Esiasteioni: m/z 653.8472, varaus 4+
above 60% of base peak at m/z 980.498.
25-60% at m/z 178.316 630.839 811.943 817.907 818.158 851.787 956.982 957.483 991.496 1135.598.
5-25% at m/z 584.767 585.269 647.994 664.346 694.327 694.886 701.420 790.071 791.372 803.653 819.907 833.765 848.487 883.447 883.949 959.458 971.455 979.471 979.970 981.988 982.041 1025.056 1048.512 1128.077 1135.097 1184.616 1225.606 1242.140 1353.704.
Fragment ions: z9 991.496 | z12^2+ 630.839 | z13^2+ 694.886 | z16^2+ 883.447 | z17^2+ 956.982 | z20^2+ 1128.077 | z21^2+ 1184.616 | c6 701.420 | c7 848.487 | c10 1225.606 | c11 1353.704 | c14^2+ 811.943 | c18^2+ 1025.056 | c20^2+ 1135.097 | c22^2+ 1242.140 | z16^2+ M+1 883.949 | z17^2+ M+1 957.483 | c20^2+ M+1 1135.598
Suggested sequence: VELDVKFDFDKAVVKPNSYGDVK
Confidence in the match: 90%
Other possibilities: none
PTMs: none; Theoretical neutral mass: 2611.3534 Da; Intensity explained: 45%; Bonds covered: 10 of 22; Measured neutral mass: 2611.360 Da; Residues whose order the peaks leave open: V1-E2, D4-K6, D8-D10, A12-V14, K15-S18, Y19-G20, D21-V22

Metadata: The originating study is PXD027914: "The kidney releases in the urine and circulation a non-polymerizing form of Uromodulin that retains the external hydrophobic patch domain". Experimental condition: organism: Homo sapiens; method: Orbitrap Fusion Lumos, trypsin digest, EThcD. Digestion enzyme: trypsin. Ions fragmented via EThcD.